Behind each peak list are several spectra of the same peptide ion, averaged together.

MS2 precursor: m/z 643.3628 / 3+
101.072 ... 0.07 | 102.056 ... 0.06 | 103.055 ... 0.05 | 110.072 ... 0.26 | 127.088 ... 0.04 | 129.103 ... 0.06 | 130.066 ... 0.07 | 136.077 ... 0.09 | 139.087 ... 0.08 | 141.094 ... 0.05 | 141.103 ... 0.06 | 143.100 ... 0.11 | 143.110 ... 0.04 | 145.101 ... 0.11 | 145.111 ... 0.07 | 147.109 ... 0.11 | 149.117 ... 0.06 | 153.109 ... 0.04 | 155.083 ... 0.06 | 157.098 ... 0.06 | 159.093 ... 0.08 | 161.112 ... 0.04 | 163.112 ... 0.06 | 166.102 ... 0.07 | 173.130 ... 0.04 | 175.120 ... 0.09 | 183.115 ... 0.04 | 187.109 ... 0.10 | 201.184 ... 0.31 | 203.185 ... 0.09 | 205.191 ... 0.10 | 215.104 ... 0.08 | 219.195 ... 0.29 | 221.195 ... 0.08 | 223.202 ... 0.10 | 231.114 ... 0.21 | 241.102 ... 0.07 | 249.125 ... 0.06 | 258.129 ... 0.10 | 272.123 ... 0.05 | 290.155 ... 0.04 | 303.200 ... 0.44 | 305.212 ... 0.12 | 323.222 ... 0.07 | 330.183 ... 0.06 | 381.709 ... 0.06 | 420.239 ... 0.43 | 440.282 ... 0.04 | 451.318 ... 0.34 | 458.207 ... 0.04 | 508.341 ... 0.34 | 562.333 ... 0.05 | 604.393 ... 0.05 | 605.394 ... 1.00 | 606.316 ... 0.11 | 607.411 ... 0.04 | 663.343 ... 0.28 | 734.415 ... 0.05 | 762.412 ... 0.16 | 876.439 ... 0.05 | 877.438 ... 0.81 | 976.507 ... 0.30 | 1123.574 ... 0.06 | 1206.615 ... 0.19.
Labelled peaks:
y1: 451.318
y2: 508.341
y3: 605.394
y3++: 303.200
b1: 420.239
b2: 606.316
b3: 663.343
b4: 762.412
b5: 877.438
b6: 976.507
b7: 1123.574
b8-H2O: 1206.615
a4: 734.415
int(PG-CO): 127.088
int(GV-CO): 129.103
int(PG): 155.083
int(GV): 157.098
int(VD-CO): 187.109
int(VD): 215.104
int(FT-H2O): 231.114
int(FT): 249.125
int(GVD): 272.123
int(WGVD): 458.207
immonium W: 159.093
whole tag: 305.212
First choice: [+304.2054]-DWGVDVFTVPGK[+304.2054]
Confidence: high, 99%
Elemental formula: C76[13C]14H138N20[15N]2O24
Intensity explained: 62%
Residues whose order the peaks leave open: T8-V9

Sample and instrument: The specimen is from Escherichia coli. The data were collected using HCD fragmentation.